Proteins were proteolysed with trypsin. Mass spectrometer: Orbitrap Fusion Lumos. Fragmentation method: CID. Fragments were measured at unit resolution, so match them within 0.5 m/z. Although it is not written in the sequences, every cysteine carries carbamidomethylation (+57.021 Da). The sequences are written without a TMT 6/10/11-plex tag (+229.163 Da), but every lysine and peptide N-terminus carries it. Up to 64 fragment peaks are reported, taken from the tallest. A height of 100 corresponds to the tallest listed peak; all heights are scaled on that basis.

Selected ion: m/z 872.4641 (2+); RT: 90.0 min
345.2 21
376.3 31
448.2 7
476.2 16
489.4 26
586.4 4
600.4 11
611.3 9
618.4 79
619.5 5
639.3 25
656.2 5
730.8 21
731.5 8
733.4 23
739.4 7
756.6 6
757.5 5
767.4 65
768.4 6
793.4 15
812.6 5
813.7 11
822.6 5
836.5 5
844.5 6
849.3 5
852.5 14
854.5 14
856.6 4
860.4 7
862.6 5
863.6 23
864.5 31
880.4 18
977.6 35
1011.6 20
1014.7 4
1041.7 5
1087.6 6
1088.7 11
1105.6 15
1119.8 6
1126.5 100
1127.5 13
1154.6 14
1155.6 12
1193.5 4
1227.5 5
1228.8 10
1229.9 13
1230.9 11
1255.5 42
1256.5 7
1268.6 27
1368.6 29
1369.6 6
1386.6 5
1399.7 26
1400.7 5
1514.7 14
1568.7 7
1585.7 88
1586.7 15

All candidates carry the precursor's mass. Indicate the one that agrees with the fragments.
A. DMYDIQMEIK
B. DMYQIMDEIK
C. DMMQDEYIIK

B (DMYQIMDEIK). Compare the matched b and y ions: 12 for A, 18 for B and 9 for C.

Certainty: 0.99
Identified fragments:
- b7, 1126.5
- y3, 618.4
- b4, 767.4
- b8, 1255.5
- y6, 977.6
- y1, 376.3
- y5, 864.5
- b9, 1368.6
- y8, 1268.6
- y2, 489.4
- y9, 1399.7
- b3, 639.3
- y4, 733.4
- precursor-18(2+), 863.6
- b1, 345.2
- b6, 1011.6
- b5, 880.4
- b2, 476.2
- y7, 1105.6
- b7 isotope, 1127.5
- y3-18, 600.4
- y7-17, 1088.7
- a3, 611.3
- b8 isotope, 1256.5
- a4, 739.4
- a2, 448.2
- b9 isotope, 1369.6
- b4 isotope, 768.4
- y7-18, 1087.6
- a8, 1227.5
- y9 isotope, 1400.7
- y3 isotope, 619.5
- b5-18, 862.6